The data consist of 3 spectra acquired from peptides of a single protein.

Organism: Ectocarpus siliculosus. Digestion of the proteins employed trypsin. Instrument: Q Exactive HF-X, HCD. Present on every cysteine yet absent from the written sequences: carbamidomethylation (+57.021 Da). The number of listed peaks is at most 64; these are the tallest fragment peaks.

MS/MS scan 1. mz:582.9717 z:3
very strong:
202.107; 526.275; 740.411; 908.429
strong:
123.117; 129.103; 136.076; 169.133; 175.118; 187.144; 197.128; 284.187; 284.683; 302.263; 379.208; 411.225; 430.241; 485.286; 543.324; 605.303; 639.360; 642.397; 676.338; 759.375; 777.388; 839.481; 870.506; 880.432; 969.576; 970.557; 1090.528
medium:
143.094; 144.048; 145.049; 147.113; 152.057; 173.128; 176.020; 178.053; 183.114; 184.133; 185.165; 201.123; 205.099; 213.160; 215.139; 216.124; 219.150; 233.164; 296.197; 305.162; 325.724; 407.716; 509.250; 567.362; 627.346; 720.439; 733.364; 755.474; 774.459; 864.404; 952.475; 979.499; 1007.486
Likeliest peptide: FRVSDATMVTLFGFR
Confidence: 0.99
Close rivals: none close
Interpreted peaks:
175.118 y1 +R
379.208 y3 +GF
526.275 y4 +F
639.360 y5 +L
740.411 y6 +T
839.481 y7 +V
605.303 b5
676.338 b6 +A
777.388 b7 +T
908.429 b8 +M
1007.486 b9 +V
305.162 y2-NH3
509.250 y4-NH3
759.375 b7-H2O
1090.528 b10-H2O
880.432 a8
979.499 a9

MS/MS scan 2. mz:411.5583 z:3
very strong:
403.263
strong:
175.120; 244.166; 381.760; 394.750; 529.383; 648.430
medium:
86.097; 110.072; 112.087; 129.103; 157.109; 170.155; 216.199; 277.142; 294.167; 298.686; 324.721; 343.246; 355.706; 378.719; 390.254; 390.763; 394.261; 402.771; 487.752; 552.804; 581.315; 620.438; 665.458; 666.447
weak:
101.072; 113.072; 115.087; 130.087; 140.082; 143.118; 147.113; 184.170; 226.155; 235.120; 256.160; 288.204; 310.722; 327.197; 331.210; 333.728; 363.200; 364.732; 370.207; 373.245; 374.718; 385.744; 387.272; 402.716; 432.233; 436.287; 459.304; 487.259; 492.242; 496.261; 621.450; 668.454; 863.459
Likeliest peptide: AGLQDKKETSR
Confidence: 0.99
Close rivals: none close
Interpreted peaks:
175.120 y1 +R
363.200 y3 +TS
492.242 y4 +E
374.718 y6++ +KK
863.459 y7 +D
432.233 y7++
496.261 y8++ +Q
552.804 y9++ +L
581.315 y10++ +G
370.207 b4
157.109 y1-H2O
487.259 y8-H2O++
487.752 y8-NH3++
101.072 a2
86.097 L/I immonium
112.087 R-NH3 immonium

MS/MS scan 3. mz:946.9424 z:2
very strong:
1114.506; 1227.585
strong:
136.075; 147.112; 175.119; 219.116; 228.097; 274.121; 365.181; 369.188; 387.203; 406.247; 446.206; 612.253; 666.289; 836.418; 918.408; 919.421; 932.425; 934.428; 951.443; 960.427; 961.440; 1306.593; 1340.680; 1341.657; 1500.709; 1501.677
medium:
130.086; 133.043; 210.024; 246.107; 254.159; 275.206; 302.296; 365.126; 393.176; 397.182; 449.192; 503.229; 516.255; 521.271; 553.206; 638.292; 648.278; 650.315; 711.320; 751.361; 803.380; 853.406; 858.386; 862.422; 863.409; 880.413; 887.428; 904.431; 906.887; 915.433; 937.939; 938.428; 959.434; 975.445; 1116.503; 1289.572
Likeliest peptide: STGFCLIYDSVEDMKK
Confidence: 0.99
Close rivals: none close
Interpreted peaks:
147.112 y1 +K
275.206 y2 +K
406.247 y3 +M
521.271 y4 +D
650.315 y5 +E
836.418 y7 +SV
951.443 y8 +D
1114.506 y9 +Y
1227.585 y10 +I
1340.680 y11 +L
1500.709 y12 +C
246.107 b3 +STG
393.176 b4 +F
553.206 b5 +C
666.289 b6 +L
130.086 y1-NH3
228.097 b3-H2O
648.278 b6-H2O
365.181 a4
638.292 a6
937.939 precursor-H2O++
938.428 precursor-NH3++
274.121 int CL
365.126 int GFC
387.203 int CLI
133.043 C(cam) immonium
136.075 Y immonium

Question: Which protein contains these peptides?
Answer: 40S ribosomal protein S24 (Esi_0002_0192, D7FQ68).

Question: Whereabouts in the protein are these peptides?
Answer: FRVSDATMVTLFGFR (48-62), STGFCLIYDSVEDMKK (70-85), AGLQDKKETSR (95-105).

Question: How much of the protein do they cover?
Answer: 42/135 residues (31%).